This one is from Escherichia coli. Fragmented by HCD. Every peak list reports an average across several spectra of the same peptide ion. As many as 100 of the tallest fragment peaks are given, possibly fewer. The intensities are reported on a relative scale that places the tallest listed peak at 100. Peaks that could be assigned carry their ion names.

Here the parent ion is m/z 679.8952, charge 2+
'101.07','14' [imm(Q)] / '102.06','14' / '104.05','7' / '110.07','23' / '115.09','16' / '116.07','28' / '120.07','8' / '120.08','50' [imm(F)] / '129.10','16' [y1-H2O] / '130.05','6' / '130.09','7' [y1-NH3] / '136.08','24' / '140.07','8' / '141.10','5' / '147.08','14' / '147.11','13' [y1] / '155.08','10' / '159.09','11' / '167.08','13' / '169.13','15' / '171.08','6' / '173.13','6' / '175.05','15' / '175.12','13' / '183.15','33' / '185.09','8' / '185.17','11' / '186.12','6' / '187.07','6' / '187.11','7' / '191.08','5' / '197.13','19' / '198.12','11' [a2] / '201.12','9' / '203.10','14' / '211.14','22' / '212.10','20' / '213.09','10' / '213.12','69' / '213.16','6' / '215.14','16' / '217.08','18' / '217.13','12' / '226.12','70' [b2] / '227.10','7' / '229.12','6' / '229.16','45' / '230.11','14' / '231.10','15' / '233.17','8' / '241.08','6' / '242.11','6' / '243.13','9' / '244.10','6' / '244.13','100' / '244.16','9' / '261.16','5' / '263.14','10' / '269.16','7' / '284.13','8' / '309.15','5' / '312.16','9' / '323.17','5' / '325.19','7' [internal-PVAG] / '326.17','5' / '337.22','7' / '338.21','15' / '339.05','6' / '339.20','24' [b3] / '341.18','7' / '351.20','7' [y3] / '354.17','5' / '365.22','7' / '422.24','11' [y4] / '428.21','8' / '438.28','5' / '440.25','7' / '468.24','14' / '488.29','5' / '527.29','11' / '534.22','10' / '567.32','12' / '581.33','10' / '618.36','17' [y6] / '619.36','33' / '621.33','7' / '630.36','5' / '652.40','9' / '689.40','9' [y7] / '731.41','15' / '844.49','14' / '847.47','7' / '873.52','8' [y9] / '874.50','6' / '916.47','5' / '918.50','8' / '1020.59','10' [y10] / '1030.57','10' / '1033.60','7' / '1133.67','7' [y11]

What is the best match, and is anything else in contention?
PQLFALAPVAGFK
Reliability: near certain, 99%

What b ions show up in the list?
b2 and b3.

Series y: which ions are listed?
y1, y3, y4, y6, y7, y9, y10 and y11.